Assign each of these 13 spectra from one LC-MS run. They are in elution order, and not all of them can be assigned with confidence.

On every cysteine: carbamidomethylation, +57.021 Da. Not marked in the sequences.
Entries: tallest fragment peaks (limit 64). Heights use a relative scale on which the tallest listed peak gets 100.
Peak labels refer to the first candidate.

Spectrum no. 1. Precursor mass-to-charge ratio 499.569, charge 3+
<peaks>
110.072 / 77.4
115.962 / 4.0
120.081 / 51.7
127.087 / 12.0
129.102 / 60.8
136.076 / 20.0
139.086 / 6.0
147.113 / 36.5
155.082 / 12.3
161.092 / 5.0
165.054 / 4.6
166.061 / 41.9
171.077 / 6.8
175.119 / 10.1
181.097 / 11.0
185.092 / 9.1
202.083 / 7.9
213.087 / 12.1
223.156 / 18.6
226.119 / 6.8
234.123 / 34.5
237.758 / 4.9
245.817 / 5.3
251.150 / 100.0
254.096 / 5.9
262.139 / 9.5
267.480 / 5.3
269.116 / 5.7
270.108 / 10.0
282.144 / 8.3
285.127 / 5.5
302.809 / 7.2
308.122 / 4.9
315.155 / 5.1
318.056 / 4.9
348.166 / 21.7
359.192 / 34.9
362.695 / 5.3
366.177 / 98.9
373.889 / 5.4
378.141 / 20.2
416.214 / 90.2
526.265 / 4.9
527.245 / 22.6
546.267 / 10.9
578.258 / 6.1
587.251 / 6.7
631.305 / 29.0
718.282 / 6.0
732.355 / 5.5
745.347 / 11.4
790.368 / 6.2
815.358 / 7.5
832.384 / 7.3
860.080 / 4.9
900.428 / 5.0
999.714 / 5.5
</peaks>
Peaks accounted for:
| m/z | ion |
|---|---|
| 110.072 | immonium H |
| 127.087 | int(GP-CO) |
| 129.102 | y1-H2O |
| 147.113 | y1 |
| 155.082 | int(GP) |
| 185.092 | int(DP-CO) |
| 202.083 | int(SN) |
| 213.087 | int(DP) |
| 223.156 | a2 |
| 251.150 | b2 |
| 262.139 | y2 |
| 270.108 | int(GPD) |
| 348.166 | b3-H2O |
| 359.192 | y3 |
| 366.177 | b3 |
| 416.214 | y4 |
| 526.265 | y5-H2O |
| 527.245 | y5-NH3 |
| 546.267 | b5-H2O |
| 631.305 | y6 |
| 745.347 | y7 |
| 815.358 | y8-NH3 |
| 832.384 | y8 |
Candidate sequences: {"IHDPTTSNSQGPDK": "99%"}
PTMs: none; Monoisotopic mass: 1495.6903 Da; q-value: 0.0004; From protein: Peptide methionine sulfoxide reductase (MXR1, P40029)

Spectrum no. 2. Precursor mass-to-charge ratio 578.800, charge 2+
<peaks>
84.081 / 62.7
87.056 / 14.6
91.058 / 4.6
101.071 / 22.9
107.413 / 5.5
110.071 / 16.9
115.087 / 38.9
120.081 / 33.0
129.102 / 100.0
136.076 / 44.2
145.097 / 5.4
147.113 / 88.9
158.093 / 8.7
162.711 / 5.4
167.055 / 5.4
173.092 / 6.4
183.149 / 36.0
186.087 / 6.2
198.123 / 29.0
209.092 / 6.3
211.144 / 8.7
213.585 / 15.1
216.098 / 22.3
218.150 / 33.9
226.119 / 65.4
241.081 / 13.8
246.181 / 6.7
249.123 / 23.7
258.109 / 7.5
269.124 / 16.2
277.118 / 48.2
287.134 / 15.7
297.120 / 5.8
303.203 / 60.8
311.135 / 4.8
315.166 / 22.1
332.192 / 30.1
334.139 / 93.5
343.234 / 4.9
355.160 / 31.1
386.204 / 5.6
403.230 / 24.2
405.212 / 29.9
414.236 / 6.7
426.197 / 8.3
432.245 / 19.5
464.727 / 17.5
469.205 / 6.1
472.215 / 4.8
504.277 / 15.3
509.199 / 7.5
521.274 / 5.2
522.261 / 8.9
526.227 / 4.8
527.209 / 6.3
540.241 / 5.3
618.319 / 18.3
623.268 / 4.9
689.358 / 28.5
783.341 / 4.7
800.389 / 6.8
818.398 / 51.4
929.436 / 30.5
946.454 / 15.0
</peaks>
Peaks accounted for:
| m/z | ion |
|---|---|
| 84.081 | immonium K-NH3 |
| 87.056 | immonium N |
| 101.071 | immonium Q |
| 129.102 | y1-H2O |
| 147.113 | y1 |
| 183.149 | a2 |
| 211.144 | b2 |
| 218.150 | y2 |
| 269.124 | int(ANT-H2O) |
| 287.134 | int(ANT) |
| 315.166 | y3-NH3 |
| 332.192 | y3 |
| 355.160 | int(PQE) |
| 386.204 | y4-NH3 |
| 403.230 | y4 |
| 426.197 | int(PQEA) |
| 464.727 | y9-H2O^2+ |
| 504.277 | y5 |
| 521.274 | b5-H2O |
| 522.261 | y10^2+ |
| 540.241 | int(PQEAN) |
| 618.319 | y6 |
| 689.358 | y7 |
| 800.389 | y8-H2O |
| 818.398 | y8 |
| 929.436 | y9-NH3 |
| 946.454 | y9 |
Candidate sequences: {"LPQEANTANAK": "99%"}
PTMs: none; Monoisotopic mass: 1155.5884 Da; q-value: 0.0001; From protein: Pyruvate dehydrogenase complex protein X component, mitochondrial (PDX1, P16451)

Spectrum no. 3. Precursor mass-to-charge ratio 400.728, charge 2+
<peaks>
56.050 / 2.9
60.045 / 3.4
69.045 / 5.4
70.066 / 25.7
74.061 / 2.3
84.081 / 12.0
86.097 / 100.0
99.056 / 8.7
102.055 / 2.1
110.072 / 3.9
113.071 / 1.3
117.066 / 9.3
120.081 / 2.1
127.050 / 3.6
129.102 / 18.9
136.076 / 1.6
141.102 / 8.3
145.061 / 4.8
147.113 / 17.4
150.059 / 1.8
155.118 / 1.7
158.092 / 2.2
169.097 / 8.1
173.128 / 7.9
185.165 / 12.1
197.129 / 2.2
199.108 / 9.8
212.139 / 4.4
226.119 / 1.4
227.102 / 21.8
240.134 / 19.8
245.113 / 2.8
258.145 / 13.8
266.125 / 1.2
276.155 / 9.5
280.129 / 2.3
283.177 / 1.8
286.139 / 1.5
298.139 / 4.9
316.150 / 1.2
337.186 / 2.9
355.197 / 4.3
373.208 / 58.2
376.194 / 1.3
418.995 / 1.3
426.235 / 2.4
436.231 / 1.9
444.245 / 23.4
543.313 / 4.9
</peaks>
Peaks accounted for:
| m/z | ion |
|---|---|
| 60.045 | immonium S |
| 70.066 | immonium P |
| 84.081 | immonium K-NH3 |
| 86.097 | immonium L/I |
| 102.055 | immonium E |
| 117.066 | a2 |
| 127.050 | b2-H2O |
| 129.102 | y1-H2O |
| 141.102 | int(AP-CO) |
| 145.061 | b2 |
| 147.113 | y1 |
| 169.097 | int(AP) |
| 199.108 | int(PE-CO) |
| 227.102 | int(PE) |
| 240.134 | b3-H2O |
| 258.145 | b3 |
| 276.155 | y2 |
| 280.129 | int(APE-H2O) |
| 298.139 | int(APE) |
| 355.197 | y3-H2O |
| 373.208 | y3 |
| 426.235 | y4-H2O |
| 444.245 | y4 |
| 543.313 | y5 |
Candidate sequences: {"GSLVAPEK": "99%"}
PTMs: none; Monoisotopic mass: 799.4440 Da; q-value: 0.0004; From protein: Alanine--tRNA ligase, mitochondrial (ALA1, P40825)

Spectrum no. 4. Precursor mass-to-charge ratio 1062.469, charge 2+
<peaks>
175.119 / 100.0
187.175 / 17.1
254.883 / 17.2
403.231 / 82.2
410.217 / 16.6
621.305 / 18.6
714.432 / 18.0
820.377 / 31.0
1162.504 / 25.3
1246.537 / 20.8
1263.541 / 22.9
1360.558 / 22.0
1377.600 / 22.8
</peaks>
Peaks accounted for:
| m/z | ion |
|---|---|
| 175.119 | y1 |
| 403.231 | y3 |
| 820.377 | y7 |
| 1162.504 | y10 |
| 1246.537 | y11-NH3 |
| 1263.541 | y11 |
| 1360.558 | y12-NH3 |
| 1377.600 | y12 |
Candidate sequences: {"GSINNNFNTNNNSNTDLDR": "90%"}
PTMs: none; Monoisotopic mass: 2122.9264 Da; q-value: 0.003; From protein: ATP-dependent RNA helicase DHH1 (DHH1, P39517)

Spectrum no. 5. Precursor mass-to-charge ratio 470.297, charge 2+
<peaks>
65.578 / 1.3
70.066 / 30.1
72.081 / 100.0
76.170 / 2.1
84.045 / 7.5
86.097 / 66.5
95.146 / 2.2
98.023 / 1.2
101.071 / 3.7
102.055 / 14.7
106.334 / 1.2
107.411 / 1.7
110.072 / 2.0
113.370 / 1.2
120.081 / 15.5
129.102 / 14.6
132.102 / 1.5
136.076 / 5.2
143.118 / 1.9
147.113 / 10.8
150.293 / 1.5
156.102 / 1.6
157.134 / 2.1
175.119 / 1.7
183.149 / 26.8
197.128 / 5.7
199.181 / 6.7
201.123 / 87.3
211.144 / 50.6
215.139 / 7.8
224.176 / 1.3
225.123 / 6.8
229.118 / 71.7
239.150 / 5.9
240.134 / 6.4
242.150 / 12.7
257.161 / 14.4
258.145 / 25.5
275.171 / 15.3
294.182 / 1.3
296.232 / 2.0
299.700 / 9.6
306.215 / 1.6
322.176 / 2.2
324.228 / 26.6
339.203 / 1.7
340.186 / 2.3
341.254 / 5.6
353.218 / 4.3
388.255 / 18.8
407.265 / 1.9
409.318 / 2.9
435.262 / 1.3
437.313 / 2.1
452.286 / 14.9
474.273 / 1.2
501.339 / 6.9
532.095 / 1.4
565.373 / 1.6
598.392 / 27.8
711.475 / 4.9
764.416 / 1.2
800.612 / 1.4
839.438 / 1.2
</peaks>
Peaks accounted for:
| m/z | ion |
|---|---|
| 70.066 | immonium P |
| 72.081 | immonium V |
| 84.045 | immonium E-H2O |
| 86.097 | immonium L/I |
| 101.071 | immonium Q |
| 102.055 | immonium E |
| 129.102 | y1-H2O |
| 147.113 | y1 |
| 183.149 | int(LP-CO) |
| 201.123 | a2 |
| 211.144 | int(LP) |
| 229.118 | b2 |
| 242.150 | int(LQ) |
| 257.161 | y2-H2O |
| 258.145 | y2-NH3 |
| 275.171 | y2 |
| 299.700 | y5^2+ |
| 322.176 | int(ELP-H2O) |
| 324.228 | int(LPL) |
| 340.186 | int(ELP) |
| 388.255 | y3 |
| 437.313 | int(LPLL) |
| 452.286 | int(PLLQ) |
| 501.339 | y4 |
| 598.392 | y5 |
| 711.475 | y6 |
Candidate sequences: {"VELPLLQK": "99%"}
PTMs: none; Monoisotopic mass: 938.5801 Da; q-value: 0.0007; From protein: Eukaryotic translation initiation factor 3 subunit A (RPG1, P38249)

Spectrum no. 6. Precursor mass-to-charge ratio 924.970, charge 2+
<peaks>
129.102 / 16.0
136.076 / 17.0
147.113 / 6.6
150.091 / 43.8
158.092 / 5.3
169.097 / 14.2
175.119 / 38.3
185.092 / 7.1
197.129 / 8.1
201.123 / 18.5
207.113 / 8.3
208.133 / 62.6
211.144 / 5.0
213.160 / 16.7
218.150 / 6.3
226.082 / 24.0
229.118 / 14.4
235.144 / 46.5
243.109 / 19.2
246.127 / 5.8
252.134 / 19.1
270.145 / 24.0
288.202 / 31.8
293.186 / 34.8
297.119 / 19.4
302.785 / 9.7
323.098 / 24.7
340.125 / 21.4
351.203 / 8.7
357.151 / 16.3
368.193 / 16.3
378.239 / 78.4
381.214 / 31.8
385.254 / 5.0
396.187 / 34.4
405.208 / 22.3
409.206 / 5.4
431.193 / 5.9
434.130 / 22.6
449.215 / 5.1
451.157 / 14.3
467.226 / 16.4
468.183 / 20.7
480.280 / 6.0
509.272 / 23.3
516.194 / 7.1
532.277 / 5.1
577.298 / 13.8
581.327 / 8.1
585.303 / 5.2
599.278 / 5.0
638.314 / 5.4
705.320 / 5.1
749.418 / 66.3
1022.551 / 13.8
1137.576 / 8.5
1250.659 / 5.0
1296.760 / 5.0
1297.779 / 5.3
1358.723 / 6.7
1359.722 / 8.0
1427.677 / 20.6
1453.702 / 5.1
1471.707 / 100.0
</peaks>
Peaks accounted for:
| m/z | ion |
|---|---|
| 129.102 | y1-H2O |
| 136.076 | immonium Y |
| 147.113 | y1 |
| 201.123 | y2-NH3 |
| 218.150 | y2 |
| 226.082 | b2-H2O |
| 252.134 | int(PAT-H2O) |
| 270.145 | int(PAT) |
| 340.125 | b3-H2O |
| 357.151 | int(NNQ) |
| 381.214 | y3 |
| 468.183 | b4-H2O |
| 480.280 | y4 |
| 532.277 | int(PATVY) |
| 581.327 | y5 |
| 599.278 | b5 |
| 749.418 | y7 |
| 1022.551 | y10 |
| 1137.576 | y11 |
| 1250.659 | y12 |
Candidate sequences: {"ENNQLLDSSVPATVYAK": "99%"}
PTMs: none; Monoisotopic mass: 1847.9265 Da; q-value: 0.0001; From protein: Uncharacterized oxidoreductase YIR035C (YIR035C, P40579)

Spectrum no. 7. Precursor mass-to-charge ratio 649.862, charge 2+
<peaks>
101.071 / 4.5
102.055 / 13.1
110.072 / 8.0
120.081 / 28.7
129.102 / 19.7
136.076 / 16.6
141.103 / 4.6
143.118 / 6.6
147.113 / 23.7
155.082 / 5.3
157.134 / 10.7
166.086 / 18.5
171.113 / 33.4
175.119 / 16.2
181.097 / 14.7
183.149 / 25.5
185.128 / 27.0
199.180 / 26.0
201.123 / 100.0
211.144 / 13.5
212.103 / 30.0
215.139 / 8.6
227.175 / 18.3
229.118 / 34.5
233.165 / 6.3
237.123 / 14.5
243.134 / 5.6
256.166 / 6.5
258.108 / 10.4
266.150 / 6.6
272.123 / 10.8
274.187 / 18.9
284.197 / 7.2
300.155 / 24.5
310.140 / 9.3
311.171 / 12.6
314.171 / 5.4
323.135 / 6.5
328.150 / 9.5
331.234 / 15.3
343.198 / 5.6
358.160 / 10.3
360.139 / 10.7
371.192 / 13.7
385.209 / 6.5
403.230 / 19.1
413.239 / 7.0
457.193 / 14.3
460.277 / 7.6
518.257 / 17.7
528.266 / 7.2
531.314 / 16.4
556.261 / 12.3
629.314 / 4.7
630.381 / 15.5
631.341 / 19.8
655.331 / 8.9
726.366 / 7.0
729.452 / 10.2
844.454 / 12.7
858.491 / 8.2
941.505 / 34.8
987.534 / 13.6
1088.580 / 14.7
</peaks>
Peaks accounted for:
| m/z | ion |
|---|---|
| 102.055 | immonium E |
| 129.102 | y1-H2O |
| 147.113 | y1 |
| 183.149 | a2 |
| 211.144 | b2 |
| 284.197 | a3 |
| 331.234 | y3 |
| 460.277 | y4 |
| 531.314 | y5 |
| 630.381 | y6 |
| 729.452 | y7 |
| 858.491 | y8 |
| 987.534 | y9 |
| 1088.580 | y10 |
Candidate sequences: {"IPTEEVVAEALK": "99%"}
PTMs: none; Monoisotopic mass: 1297.7129 Da; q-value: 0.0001; From protein: UBA domain-containing protein RUP1 (RUP1, Q12242)

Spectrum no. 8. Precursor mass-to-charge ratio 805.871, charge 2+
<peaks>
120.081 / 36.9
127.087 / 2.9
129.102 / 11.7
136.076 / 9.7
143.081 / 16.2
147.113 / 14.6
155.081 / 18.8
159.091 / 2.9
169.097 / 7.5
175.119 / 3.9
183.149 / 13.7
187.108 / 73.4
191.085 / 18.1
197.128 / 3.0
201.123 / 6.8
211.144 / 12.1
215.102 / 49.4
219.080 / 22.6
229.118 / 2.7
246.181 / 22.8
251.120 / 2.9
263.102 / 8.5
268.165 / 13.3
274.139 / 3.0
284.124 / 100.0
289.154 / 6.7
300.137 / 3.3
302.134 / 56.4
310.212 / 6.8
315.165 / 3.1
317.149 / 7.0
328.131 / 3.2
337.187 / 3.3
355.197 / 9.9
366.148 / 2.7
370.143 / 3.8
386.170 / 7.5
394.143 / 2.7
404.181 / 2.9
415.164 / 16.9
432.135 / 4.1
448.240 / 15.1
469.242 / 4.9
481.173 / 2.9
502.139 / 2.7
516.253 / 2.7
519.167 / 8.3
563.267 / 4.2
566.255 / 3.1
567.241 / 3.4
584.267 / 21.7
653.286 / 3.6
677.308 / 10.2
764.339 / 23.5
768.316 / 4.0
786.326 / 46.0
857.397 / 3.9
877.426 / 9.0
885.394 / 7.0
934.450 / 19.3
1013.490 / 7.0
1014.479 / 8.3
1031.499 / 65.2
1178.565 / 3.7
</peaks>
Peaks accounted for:
| m/z | ion |
|---|---|
| 120.081 | immonium F |
| 127.087 | int(PG-CO) |
| 129.102 | y1-H2O |
| 147.113 | y1 |
| 155.081 | int(PG) |
| 187.108 | a2 |
| 191.085 | int(SM-CO) |
| 201.123 | int(LS) |
| 215.102 | b2 |
| 219.080 | int(SM) |
| 246.181 | y2 |
| 268.165 | int(PGL) |
| 274.139 | a3 |
| 284.124 | b3-H2O |
| 302.134 | b3 |
| 315.165 | int(LSN) |
| 355.197 | int(PGLS) |
| 366.148 | int(SMF) |
| 415.164 | b4-H2O |
| 432.135 | int(NDSD) |
| 448.240 | y4 |
| 469.242 | int(PGLSN) |
| 516.253 | y10^2+ |
| 563.267 | y5 |
| 584.267 | int(PGLSND) |
| 764.339 | y7 |
| 877.426 | y8 |
| 1013.490 | y10-H2O |
| 1014.479 | y10-NH3 |
| 1031.499 | y10 |
| 1178.565 | y11 |
Candidate sequences: {"DVSMFPGLSNDSDVK": "99%"}
PTMs: none; Monoisotopic mass: 1609.7294 Da; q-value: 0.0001; From protein: Periodic tryptophan protein 1 (PWP1, P21304)

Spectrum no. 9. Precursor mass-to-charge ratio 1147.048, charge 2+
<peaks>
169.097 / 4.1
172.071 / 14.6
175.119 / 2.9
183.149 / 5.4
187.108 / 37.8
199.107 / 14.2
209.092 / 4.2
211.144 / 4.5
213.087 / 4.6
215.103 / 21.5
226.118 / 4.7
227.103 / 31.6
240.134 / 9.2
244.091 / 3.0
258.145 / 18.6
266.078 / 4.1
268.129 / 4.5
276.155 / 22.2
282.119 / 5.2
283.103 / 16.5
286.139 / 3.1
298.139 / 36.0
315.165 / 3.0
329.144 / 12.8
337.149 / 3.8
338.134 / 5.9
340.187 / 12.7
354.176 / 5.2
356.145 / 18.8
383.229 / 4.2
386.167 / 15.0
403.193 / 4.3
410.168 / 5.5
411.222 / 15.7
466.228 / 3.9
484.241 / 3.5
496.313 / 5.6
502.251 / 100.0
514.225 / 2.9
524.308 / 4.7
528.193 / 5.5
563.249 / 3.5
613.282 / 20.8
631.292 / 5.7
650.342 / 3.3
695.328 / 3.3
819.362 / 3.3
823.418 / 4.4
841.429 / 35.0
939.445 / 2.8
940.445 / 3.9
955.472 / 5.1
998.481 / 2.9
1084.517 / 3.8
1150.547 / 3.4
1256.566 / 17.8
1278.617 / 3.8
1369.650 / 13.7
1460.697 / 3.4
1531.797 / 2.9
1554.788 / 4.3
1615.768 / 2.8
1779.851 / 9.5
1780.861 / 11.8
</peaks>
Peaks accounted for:
| m/z | ion |
|---|---|
| 172.071 | int(NG) |
| 183.149 | int(PI-CO) |
| 187.108 | a2 |
| 199.107 | int(PE-CO) |
| 209.092 | int(PE-H2O) |
| 211.144 | int(PI) |
| 215.103 | b2 |
| 226.118 | int(QP) |
| 227.103 | int(PE) |
| 244.091 | int(EN) |
| 258.145 | y2-H2O |
| 276.155 | y2 |
| 286.139 | int(LGD) |
| 298.139 | int(PEA) |
| 329.144 | b3 |
| 338.134 | int(EPE-H2O) |
| 340.187 | int(PIE) |
| 356.145 | int(EPE) |
| 386.167 | b4 |
| 411.222 | int(PEAL) |
| 484.241 | y4-H2O |
| 502.251 | y4 |
| 514.225 | b5 |
| 524.308 | int(PEALL) |
| 613.282 | y5-H2O |
| 631.292 | y5 |
| 695.328 | int(PIEPEE) |
| 823.418 | y7-H2O |
| 841.429 | y7 |
| 955.472 | y8 |
| 1084.517 | y9 |
| 1256.566 | y11 |
| 1369.650 | y12 |
| 1779.851 | y16 |
| 1780.861 | y16 13C |
Candidate sequences: {"DVNGQPEALLGDENPIEPEEK": "99%"}
PTMs: none; Monoisotopic mass: 2292.0758 Da; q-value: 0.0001; From protein: Polyphosphatidylinositol phosphatase INP53 (INP53, Q12271)

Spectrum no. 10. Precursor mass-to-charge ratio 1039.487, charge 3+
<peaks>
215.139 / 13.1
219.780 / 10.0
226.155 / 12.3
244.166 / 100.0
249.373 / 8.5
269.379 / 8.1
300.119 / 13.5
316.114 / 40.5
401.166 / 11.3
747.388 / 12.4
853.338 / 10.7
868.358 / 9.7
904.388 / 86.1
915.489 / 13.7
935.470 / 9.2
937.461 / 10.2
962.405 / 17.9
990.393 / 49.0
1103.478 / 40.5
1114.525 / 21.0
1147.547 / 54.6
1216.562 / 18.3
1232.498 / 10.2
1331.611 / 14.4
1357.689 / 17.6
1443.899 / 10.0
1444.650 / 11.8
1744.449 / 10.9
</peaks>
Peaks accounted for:
| m/z | ion |
|---|---|
| 226.155 | y2-H2O |
| 244.166 | y2 |
| 300.119 | int(PDS) |
| 316.114 | b3 |
| 401.166 | int(PDST) |
| 747.388 | y7 |
| 853.338 | b7 |
| 935.470 | y9 |
| 962.405 | a8 |
| 990.393 | b8 |
| 1103.478 | b9 |
| 1147.547 | y11 |
| 1216.562 | b10 |
| 1357.689 | y13 |
| 1444.650 | b12 |
Candidate sequences: {"DEAFFENHIINNWEPLPDSTTSSLDPK": "90%"}
PTMs: none; Monoisotopic mass: 3115.4411 Da; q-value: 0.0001; From protein: Eukaryotic translation initiation factor 2A (YGR054W, P53235)

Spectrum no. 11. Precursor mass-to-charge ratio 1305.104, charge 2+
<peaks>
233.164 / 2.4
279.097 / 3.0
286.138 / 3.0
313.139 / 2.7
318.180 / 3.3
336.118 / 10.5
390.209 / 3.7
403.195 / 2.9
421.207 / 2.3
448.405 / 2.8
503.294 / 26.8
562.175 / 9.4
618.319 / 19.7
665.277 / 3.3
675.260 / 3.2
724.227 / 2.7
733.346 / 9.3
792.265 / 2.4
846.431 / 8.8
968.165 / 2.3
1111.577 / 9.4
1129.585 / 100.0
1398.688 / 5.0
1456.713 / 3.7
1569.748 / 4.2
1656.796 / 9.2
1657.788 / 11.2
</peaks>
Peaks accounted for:
| m/z | ion |
|---|---|
| 279.097 | int(DY) |
| 286.138 | int(DGL) |
| 318.180 | int(GLF) |
| 336.118 | int(YDG) |
| 390.209 | y3 |
| 503.294 | y4 |
| 562.175 | b5-H2O |
| 618.319 | y5 |
| 675.260 | b6-H2O |
| 733.346 | y6 |
| 846.431 | y7 |
| 1111.577 | y10-H2O |
| 1129.585 | y10 |
| 1398.688 | y13 |
| 1569.748 | y15 |
| 1656.796 | y16 |
| 1657.788 | y16 13C |
Candidate sequences: {"EDYDGLFISNGPGDPSVLDDLSQR": "90%"}
PTMs: none; Monoisotopic mass: 2608.1929 Da; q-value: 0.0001; From protein: Multifunctional protein URA2 (URA2, P07259)

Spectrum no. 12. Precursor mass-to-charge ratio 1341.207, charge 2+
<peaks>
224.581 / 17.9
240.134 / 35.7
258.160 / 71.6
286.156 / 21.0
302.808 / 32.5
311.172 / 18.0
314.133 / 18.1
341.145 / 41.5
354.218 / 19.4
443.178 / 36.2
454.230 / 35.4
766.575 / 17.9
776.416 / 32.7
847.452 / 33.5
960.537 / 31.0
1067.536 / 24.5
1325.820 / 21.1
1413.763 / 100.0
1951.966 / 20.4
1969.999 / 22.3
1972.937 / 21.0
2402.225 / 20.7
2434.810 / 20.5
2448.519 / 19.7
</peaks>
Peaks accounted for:
| m/z | ion |
|---|---|
| 258.160 | a2 |
| 286.156 | b2 |
| 314.133 | int(PTD) |
| 341.145 | int(PEN) |
| 443.178 | int(PTDE) |
| 454.230 | int(IPEN) |
| 776.416 | y7 |
| 847.452 | y8 |
| 960.537 | y9 |
| 1413.763 | y13 |
Candidate sequences: {"WVGTVGIPTDEIPENILANISDSLK": "60%"}

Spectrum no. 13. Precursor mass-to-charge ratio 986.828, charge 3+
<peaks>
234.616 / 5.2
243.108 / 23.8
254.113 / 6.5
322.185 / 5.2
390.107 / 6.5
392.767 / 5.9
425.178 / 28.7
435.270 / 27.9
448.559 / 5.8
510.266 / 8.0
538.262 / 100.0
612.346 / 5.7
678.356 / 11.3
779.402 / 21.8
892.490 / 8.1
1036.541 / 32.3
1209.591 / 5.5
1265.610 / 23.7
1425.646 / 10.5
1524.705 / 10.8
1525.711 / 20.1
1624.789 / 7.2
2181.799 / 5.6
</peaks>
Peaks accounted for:
| m/z | ion |
|---|---|
| 243.108 | int(AGN) |
| 254.113 | b3 |
| 322.185 | y2 |
| 390.107 | int(CGGD) |
| 425.178 | b5 |
| 435.270 | y3 |
| 510.266 | y10-NH3^2+ |
| 538.262 | b6 |
| 678.356 | y6 |
| 779.402 | y7 |
| 892.490 | y8 |
| 1036.541 | b11 |
| 1265.610 | y13 |
| 1425.646 | y14 |
| 1524.705 | y15 |
Candidate sequences: {"[Gln->pyro-Glu]-QAAGNLISQGIDALVVCGGDGSLTGADLFR": "90%"}
PTMs: cyclisation to pyroglutamate on the N-terminus; Monoisotopic mass: 2957.4553 Da; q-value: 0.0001; From protein: ATP-dependent 6-phosphofructokinase subunit alpha (PFK1, P16861)

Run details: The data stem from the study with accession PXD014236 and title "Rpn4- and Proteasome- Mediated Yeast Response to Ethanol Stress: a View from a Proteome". Species sampled: Saccharomyces cerevisiae. Experimental condition: medium: YPD. The digestion used trypsin. MS instrument: Q Exactive HF.